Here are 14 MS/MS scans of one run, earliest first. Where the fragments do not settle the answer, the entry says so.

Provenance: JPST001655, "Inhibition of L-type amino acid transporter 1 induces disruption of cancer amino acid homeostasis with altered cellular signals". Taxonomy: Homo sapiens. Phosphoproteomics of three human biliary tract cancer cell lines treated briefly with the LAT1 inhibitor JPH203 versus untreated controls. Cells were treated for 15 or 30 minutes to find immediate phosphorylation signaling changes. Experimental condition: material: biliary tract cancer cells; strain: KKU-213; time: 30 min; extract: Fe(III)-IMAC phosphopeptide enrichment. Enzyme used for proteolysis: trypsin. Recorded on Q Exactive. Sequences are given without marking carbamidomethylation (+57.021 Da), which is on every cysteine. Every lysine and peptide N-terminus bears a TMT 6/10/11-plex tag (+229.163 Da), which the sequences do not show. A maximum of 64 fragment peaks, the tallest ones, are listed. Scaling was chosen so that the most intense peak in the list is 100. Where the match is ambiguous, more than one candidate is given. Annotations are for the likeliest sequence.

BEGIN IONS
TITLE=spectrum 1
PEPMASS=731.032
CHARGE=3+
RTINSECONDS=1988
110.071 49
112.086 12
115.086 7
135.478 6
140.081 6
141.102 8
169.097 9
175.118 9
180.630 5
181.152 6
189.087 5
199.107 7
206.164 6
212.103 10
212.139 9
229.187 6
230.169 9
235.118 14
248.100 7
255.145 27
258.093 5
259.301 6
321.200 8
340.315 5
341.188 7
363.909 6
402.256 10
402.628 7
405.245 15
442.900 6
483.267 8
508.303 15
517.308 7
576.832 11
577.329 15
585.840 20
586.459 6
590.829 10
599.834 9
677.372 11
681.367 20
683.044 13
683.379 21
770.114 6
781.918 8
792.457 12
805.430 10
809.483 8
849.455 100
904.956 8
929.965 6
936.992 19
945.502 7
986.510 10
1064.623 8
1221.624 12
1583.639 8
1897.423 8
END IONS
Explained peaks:
175.118 y1
483.267 y4
681.367 y6
341.188 y6 2+
849.455 y8
986.510 y9
402.256 b2
255.145 y2-NH3
110.071 imm H
112.086 imm R-NH3
230.169 cleaved tag
Candidates:
#1 TAM(ox)RVS(ph)PHHPAPTPNPR: 80%
#2 T(ph)AM(ox)RVSPHHPAPTPNPR: 10%
The peaks do not settle the modification site.
Source protein: Runt-related transcription factor 1 (RUNX1, Q01196)

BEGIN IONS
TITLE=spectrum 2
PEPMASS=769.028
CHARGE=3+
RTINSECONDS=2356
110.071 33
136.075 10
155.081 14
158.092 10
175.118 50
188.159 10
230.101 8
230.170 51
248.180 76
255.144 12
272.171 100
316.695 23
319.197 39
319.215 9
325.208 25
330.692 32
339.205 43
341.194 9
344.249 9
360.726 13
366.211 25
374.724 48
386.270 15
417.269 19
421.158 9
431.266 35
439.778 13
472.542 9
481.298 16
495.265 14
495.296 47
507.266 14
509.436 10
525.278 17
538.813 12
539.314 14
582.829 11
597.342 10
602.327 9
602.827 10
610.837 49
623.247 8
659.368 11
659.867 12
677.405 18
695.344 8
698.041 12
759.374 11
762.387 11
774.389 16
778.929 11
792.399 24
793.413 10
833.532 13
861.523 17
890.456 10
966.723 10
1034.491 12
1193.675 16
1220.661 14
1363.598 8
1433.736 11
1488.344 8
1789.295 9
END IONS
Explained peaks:
175.118 y1
272.171 y2
623.247 y5
386.270 b1
677.405 b4
339.205 b4 2+
374.724 b5 2+
861.523 b6
431.266 b6 2+
495.296 b7 2+
538.813 b8 2+
1220.661 b10
610.837 b10 2+
659.368 b11 2+
158.092 y1-NH3
255.144 y2-NH3
341.194 y3-H3PO4
421.158 y3-H2O
525.278 y5-H3PO4
330.692 b4-NH3 2+
366.211 b5-NH3 2+
602.327 b10-NH3 2+
833.532 a6
155.081 int(GP)
110.071 imm H
230.170 cleaved tag
539.314 b8 2+ isotope
602.827 b10-NH3 2+ isotope
659.867 b11 2+ isotope
Candidates:
#1 RGPHALQSSGPPST(ph)PSS(ph)PR: 75%
#2 RGPHALQSSGPPS(ph)TPSS(ph)PR: 25%
The peaks do not settle the modification site.
Source protein: Transcription factor HIVEP2 (HIVEP2, P31629)

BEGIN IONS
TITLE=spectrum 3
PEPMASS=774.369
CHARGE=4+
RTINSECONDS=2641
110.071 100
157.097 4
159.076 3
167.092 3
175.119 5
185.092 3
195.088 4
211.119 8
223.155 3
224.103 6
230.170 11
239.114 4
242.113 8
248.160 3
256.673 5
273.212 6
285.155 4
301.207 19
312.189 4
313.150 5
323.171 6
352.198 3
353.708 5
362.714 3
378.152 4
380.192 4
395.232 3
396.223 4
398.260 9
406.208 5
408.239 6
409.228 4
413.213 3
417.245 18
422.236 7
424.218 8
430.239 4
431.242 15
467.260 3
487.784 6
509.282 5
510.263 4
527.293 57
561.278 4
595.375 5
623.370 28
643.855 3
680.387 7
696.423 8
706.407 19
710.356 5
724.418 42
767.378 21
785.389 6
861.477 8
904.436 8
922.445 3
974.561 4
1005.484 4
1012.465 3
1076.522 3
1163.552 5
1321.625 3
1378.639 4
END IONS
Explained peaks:
175.119 y1
430.239 y4
527.293 y5
301.207 b1
398.260 b2
623.370 b4
724.418 b5
861.477 b6
431.242 b6 2+
974.561 b7
487.784 b7 2+
643.855 b11 2+
413.213 y4-NH3
509.282 y5-H2O
510.263 y5-NH3
710.356 y8-H3PO4
767.378 y9-H3PO4
904.436 y10-H3PO4
1005.484 y11-H3PO4
1076.522 y12-H3PO4
1163.552 y13-H3PO4
1321.625 y15-H3PO4
1378.639 y16-H3PO4
706.407 b5-H2O
422.236 b6-H2O 2+
273.212 a1
595.375 a4
696.423 a5
157.097 int(PS-CO)
159.076 int(AS)
167.092 int(HG-CO)
185.092 int(PS)
195.088 int(HG)
211.119 int(TH-CO)
224.103 int(PSG-H2O)
239.114 int(TH)
242.113 int(PSG)
313.150 int(PSGA)
323.171 int(PPQ)
352.198 int(THL)
424.218 int(PPQT)
561.278 int(PPQTH)
110.071 imm H
230.170 cleaved tag
Candidates:
#1 APPQTHLPSGASSGTGSASATHGGGS(ph)PPGTR: 90%
#2 APPQTHLPSGASSGTGSASAT(ph)HGGGSPPGTR: 5%
The peaks do not settle the modification site.
Intensity explained: 84%; Source protein: Large proline-rich protein BAG6 (BAG6, P46379)

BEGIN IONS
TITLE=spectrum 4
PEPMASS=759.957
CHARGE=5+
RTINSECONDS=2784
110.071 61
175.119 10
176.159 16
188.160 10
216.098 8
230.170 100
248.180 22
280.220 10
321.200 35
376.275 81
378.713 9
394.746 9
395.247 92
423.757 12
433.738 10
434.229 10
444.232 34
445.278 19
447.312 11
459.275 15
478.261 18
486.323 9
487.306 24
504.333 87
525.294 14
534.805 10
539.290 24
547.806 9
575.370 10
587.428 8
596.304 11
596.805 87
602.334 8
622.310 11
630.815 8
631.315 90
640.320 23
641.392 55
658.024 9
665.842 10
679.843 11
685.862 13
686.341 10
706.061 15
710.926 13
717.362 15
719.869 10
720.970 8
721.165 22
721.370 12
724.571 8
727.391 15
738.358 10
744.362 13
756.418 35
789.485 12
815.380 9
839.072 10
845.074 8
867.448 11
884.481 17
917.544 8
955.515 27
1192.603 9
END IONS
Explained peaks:
376.275 y1
504.333 y2
641.392 y3
321.200 y3 2+
756.418 y4
378.713 y4 2+
884.481 y5
955.515 y6
478.261 y6 2+
534.805 y7 2+
685.862 y10 2+
587.428 b1
789.485 b3
395.247 b3 2+
423.757 b4 2+
917.544 b5
459.275 b5 2+
539.290 b6 2+
1192.603 b7
596.805 b7 2+
486.323 y2-H2O
487.306 y2-NH3
867.448 y5-NH3
433.738 y5-H2O 2+
434.229 y5-NH3 2+
631.315 b8-H3PO4 2+
679.843 b9-H3PO4 2+
216.098 int(SQ)
602.334 int(DKE)
110.071 imm H
230.170 cleaved tag
Candidates:
#1 KSDGACDS(ph)PSS(ph)DKENSSQIAQDHQK: 40%
#2 KSDGACDS(ph)PS(ph)SDKENSSQIAQDHQK: 25%
#3 KSDGACDS(ph)PSSDKENS(ph)SQIAQDHQK: 15%
#4 KSDGACDS(ph)PSSDKENSS(ph)QIAQDHQK: 15%
The peaks do not settle the modification site.
Source protein: Tyrosine-protein kinase BAZ1B (BAZ1B, Q9UIG0)

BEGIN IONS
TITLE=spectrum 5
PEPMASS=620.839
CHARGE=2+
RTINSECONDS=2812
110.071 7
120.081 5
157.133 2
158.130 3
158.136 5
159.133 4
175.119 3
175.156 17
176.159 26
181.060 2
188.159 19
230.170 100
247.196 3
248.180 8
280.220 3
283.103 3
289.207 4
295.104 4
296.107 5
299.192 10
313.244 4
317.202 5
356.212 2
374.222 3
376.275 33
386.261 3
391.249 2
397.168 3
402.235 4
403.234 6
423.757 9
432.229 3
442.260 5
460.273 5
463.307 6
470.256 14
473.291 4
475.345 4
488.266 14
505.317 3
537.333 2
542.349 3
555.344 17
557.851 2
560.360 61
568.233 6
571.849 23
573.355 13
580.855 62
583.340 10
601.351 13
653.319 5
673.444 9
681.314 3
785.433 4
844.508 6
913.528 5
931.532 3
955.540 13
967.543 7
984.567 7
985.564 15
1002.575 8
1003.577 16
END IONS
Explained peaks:
376.275 y1
463.307 y2
560.360 y3
673.444 y4
844.508 y6
397.168 b1
568.233 b3
681.314 b4
542.349 y3-H2O
356.212 b2-H3PO4
470.256 b3-H3PO4
583.340 b4-H3PO4
653.319 a4
571.849 precursor-H3PO4 2+
230.170 cleaved tag
Candidates:
#1 S(ph)GNLPSK: 99%
Intensity explained: 42%; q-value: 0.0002; Source protein: Proliferation marker protein Ki-67 (MKI67, P46013)

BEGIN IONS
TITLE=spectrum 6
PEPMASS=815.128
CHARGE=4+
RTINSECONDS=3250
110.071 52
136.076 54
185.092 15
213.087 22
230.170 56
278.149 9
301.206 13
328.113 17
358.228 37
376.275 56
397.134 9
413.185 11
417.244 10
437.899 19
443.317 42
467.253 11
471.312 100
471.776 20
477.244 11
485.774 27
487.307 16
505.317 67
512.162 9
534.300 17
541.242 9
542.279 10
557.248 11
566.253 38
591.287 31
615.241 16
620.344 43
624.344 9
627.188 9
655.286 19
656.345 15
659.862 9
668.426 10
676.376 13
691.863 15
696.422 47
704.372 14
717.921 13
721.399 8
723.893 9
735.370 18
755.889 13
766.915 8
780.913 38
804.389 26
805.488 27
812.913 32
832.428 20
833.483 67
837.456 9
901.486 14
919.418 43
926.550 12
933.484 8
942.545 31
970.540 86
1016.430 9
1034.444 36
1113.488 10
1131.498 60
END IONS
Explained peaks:
376.275 y1
505.317 y2
620.344 y3
735.370 y4
615.241 y8 2+
301.206 b1
358.228 b2
471.312 b3
696.422 b5
833.483 b6
417.244 b6 2+
970.540 b7
485.774 b7 2+
534.300 b8 2+
656.345 b10 2+
437.899 b10 3+
691.863 b11 2+
755.889 b12 2+
812.913 b13 2+
542.279 b13 3+
933.484 b15 2+
487.307 y2-H2O
804.389 y5-H3PO4
919.418 y6-H3PO4
1034.444 y7-H3PO4
1131.498 y8-H3PO4
566.253 y8-H3PO4 2+
443.317 a3
668.426 a5
805.488 a6
942.545 a7
185.092 int(PD-CO)
213.087 int(PD)
328.113 int(PDD)
413.185 int(PPM(ox)A)
541.242 int(PPM(ox)AQ)
655.286 int(PPM(ox)AQN)
110.071 imm H
136.076 imm Y
230.170 cleaved tag
Candidates:
#1 AGIPQHHPPM(ox)AQNLQYPDDS(ph)DDEK: 99%
Intensity explained: 80%; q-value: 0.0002; Source protein: Nectin-1 (NECTIN1, Q15223)

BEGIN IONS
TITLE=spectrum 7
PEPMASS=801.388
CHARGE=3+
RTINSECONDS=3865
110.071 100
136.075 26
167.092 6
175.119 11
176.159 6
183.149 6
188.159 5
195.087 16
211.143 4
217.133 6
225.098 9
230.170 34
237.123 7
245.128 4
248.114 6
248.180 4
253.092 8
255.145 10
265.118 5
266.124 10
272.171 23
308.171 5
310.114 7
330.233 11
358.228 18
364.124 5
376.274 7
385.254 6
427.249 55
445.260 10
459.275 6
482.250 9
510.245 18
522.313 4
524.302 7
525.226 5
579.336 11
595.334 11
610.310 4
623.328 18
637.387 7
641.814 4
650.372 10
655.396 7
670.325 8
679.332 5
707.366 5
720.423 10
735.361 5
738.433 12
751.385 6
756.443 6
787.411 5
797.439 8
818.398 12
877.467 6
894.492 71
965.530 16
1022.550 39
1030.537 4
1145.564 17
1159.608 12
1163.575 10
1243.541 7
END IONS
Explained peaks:
175.119 y1
272.171 y2
385.254 y3
522.313 y4
579.336 y5
650.372 y6
797.439 y7
894.492 y8
965.530 y9
1022.550 y10
1159.608 y11
358.228 b1
525.226 b2
735.361 b4
1243.541 b8
255.145 y2-NH3
877.467 y8-NH3
427.249 b2-H3PO4
524.302 b3-H3PO4
637.387 b4-H3PO4
738.433 b5-H3PO4
818.398 b5-H2O
1030.537 b7-H3PO4
1145.564 b8-H3PO4
641.814 b9-H3PO4 2+
670.325 b10-H3PO4 2+
330.233 a1
707.366 a4
167.092 int(HG-CO)
183.149 int(PL-CO)
195.087 int(HG)
211.143 int(PL)
217.133 int(PF-CO)
225.098 int(DH-CO)
237.123 int(TY-CO)
245.128 int(PF)
253.092 int(DH)
265.118 int(TY)
266.124 int(HGA)
308.171 int(GHL)
310.114 int(DHG)
510.245 int(PFAGH)
623.328 int(PFAGHL)
110.071 imm H
136.075 imm Y
230.170 cleaved tag
Candidates:
#1 QS(ph)PLTYEDHGAPFAGHLPR: 99%
Intensity explained: 85%; Source protein: Nuclear receptor corepressor 2 (NCOR2, Q9Y618)

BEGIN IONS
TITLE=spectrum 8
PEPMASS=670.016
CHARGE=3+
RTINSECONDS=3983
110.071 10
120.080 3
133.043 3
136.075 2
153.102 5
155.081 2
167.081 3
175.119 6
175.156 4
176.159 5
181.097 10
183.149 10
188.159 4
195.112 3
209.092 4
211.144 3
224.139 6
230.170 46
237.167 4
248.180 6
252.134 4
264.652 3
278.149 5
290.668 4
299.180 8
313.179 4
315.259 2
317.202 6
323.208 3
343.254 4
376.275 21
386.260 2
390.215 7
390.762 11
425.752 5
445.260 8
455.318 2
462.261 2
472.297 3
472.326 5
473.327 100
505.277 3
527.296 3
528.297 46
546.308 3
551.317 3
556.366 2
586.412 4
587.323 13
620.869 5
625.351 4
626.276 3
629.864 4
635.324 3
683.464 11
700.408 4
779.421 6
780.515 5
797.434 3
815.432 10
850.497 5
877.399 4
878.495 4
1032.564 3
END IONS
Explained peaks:
376.275 y1
473.327 y2
237.167 y2 2+
586.412 y3
683.464 y4
780.515 y5
390.762 y5 2+
1032.564 y7
317.202 b1
445.260 b2
626.276 b3
877.399 b6
455.318 y2-H2O
797.434 y13-H3PO4 2+
528.297 b3-H3PO4
625.351 b4-H3PO4
779.421 b6-H3PO4
878.495 b7-H3PO4
155.081 int(PG)
183.149 int(PI-CO)
195.112 int(PP)
211.144 int(PI)
252.134 int(PPG)
230.170 cleaved tag
Candidates:
#1 SQT(ph)PPGVAT(ph)PPIPK: 99%
Intensity explained: 63%; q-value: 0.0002; Source protein: Mediator of RNA polymerase II transcription subunit 1 (MED1, Q15648)

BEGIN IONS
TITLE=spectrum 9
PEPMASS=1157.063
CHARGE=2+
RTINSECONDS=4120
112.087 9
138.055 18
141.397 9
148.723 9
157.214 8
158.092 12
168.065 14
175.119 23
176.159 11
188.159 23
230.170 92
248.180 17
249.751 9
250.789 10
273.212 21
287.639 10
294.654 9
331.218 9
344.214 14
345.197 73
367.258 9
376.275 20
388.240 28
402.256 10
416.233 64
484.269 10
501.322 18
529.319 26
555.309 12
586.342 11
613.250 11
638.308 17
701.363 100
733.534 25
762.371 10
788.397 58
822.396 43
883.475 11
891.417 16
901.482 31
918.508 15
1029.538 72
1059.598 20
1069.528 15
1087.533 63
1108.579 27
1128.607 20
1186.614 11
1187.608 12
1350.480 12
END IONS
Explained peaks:
175.119 y1
638.308 y6
822.396 y8
345.197 b1
416.233 b2
529.319 b3
586.342 b4
701.363 b5
788.397 b6
901.482 b7
1029.538 b8
1128.607 b9
158.092 y1-NH3
891.417 y9-H3PO4
1087.533 y11-H3PO4
1186.614 y12-H3PO4
883.475 b7-H2O
388.240 a2
501.322 a3
112.087 imm R-NH3
230.170 cleaved tag
1187.608 y12-H3PO4 isotope
Candidates:
#1 DALGDSLQVPVS(ph)PSSTTSSR: 95%
Intensity explained: 68%; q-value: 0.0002; Source protein: PALM2-AKAP2 fusion protein (PALM2AKAP2, Q9Y2D5)

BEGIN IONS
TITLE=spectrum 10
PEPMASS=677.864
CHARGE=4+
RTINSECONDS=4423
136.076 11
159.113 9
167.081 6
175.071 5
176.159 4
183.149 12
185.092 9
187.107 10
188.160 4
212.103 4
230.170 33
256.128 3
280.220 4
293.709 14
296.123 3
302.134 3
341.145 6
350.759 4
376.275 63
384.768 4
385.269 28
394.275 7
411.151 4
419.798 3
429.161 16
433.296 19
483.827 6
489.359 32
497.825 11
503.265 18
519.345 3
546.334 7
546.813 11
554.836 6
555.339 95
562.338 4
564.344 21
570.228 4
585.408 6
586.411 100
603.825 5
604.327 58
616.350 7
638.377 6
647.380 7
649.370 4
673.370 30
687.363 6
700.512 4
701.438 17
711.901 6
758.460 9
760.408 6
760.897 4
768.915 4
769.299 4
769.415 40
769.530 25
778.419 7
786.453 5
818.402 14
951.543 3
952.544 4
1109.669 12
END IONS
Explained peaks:
376.275 y1
489.359 y2
586.411 y3
293.709 y3 2+
701.438 y4
700.512 b2
350.759 b2 2+
546.813 b5 2+
604.327 b6 2+
760.897 b9 2+
818.402 b10 2+
769.530 b3-H3PO4
385.269 b3-H3PO4 2+
497.825 b5-H3PO4 2+
1109.669 b6-H3PO4
555.339 b6-H3PO4 2+
647.380 b8-H3PO4 2+
687.363 b8-H2O 2+
711.901 b9-H3PO4 2+
769.415 b10-H3PO4 2+
159.113 int(VS-CO)
167.081 int(PS-H2O)
175.071 int(SS)
185.092 int(PS)
187.107 int(VS)
302.134 int(DVS)
341.145 int(PQD)
429.161 int(DPSE)
230.170 cleaved tag
Candidates:
#1 KLS(ph)PQDPSEDVSSVDPLK: 99%
Intensity explained: 72%; Source protein: HCLS1-binding protein 3 (HS1BP3, Q53T59)

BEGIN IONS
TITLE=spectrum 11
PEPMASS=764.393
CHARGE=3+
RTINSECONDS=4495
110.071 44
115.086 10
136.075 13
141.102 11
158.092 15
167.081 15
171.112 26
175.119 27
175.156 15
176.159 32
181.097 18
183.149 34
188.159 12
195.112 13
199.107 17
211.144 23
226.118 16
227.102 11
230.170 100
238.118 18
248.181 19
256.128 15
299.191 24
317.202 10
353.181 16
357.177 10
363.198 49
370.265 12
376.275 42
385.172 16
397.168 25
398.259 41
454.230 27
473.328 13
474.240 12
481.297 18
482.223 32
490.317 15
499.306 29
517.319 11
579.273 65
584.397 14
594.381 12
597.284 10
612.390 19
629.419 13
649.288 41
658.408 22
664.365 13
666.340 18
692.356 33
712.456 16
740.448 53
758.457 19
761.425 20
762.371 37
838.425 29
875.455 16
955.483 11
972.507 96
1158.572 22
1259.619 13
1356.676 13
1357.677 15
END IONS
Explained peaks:
175.119 y1
363.198 y3
649.288 y6
762.371 y7
875.455 y8
972.507 y9
1158.572 y11
1259.619 y12
1356.676 y13
397.168 b1
597.284 b3
838.425 b5
158.092 y1-NH3
955.483 y9-NH3
398.259 b2-H3PO4
499.306 b3-H3PO4
579.273 b3-H2O
612.390 b4-H3PO4
692.356 b4-H2O
740.448 b5-H3PO4
171.112 int(LG)
181.097 int(PT-H2O)
183.149 int(PL-CO)
195.112 int(PP)
199.107 int(PT)
211.144 int(PL)
226.118 int(QP)
227.102 int(EP)
238.118 int(PTG-H2O)
256.128 int(PTG)
353.181 int(PPTG)
385.172 int(PTGE)
482.223 int(PPTGE)
230.170 cleaved tag
1357.677 y13 isotope
Candidates:
#1 S(ph)VTIQPPTGEPLLGNDSTR: 90%
Intensity explained: 66%; Source protein: Vang-like protein 1 (VANGL1, Q8TAA9)

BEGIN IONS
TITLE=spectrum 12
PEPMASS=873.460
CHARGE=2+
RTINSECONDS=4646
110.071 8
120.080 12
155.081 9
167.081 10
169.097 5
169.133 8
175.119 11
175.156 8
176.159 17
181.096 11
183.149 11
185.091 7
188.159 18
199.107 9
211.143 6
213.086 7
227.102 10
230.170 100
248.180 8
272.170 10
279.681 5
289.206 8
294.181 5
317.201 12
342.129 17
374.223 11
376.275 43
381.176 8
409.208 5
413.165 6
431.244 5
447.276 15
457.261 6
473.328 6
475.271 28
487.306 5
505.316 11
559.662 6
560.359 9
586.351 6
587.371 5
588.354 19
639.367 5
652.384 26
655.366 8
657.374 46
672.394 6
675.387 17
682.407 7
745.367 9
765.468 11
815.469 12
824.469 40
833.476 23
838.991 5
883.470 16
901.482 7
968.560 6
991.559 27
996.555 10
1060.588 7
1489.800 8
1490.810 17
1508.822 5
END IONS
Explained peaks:
376.275 y1
505.316 y2
652.384 y3
765.468 y4
991.559 y6
317.201 b1
374.223 b2
475.271 b3
588.354 b4
487.306 y2-H2O
1060.588 y7-H3PO4
457.261 b3-H2O
657.374 b5-H3PO4
883.470 b7-H3PO4
996.555 b8-H3PO4
289.206 a1
447.276 a3
560.359 a4
824.469 precursor-H3PO4 2+
199.107 int(PE-CO)
227.102 int(PE)
120.080 imm F
230.170 cleaved tag
Candidates:
#1 SGTLS(ph)PEIFEK: 99%
Intensity explained: 57%; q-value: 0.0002; Source protein: DNA polymerase zeta catalytic subunit (REV3L, O60673)

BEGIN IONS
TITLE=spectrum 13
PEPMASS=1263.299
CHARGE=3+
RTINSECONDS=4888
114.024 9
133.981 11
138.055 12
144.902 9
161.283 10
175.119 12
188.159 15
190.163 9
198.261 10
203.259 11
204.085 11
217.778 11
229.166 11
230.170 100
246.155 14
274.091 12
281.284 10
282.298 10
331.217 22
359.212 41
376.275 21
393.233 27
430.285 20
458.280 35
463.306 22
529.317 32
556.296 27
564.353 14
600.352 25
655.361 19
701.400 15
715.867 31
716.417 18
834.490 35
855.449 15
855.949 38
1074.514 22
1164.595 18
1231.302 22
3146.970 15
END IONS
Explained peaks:
376.275 y1
463.306 y2
564.353 y3
834.490 y6
1164.595 y9
359.212 b1
458.280 b2
529.317 b3
600.352 b4
701.400 b5
1074.514 b8
715.867 b11 2+
855.449 b14-H3PO4 2+
331.217 a1
430.285 a2
230.170 cleaved tag
Candidates:
#1 EVAATEEDVTRLPS(ph)PTSPFSSLSQDQAATSK: 80%
#2 EVAATEEDVTRLPSPTS(ph)PFSSLSQDQAATSK: 5%
#3 something else: 15%
The peaks do not settle the modification site.
Source protein: LIM domain only protein 7 (LMO7, Q8WWI1)

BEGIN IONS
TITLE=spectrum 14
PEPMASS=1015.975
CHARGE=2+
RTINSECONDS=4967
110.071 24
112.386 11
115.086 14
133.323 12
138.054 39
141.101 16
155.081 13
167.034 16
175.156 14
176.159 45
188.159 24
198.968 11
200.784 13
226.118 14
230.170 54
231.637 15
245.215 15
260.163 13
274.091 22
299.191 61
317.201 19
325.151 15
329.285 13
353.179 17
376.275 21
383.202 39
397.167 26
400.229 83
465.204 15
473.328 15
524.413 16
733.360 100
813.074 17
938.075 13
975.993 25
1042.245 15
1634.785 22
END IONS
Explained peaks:
400.229 y4
733.360 y7
1634.785 y15
397.167 b1
383.202 y4-NH3
226.118 int(PGA)
230.170 cleaved tag
Candidates:
#1 S(ph)PGEYINIDFGEPGAR: 60%
#2 something else: 40%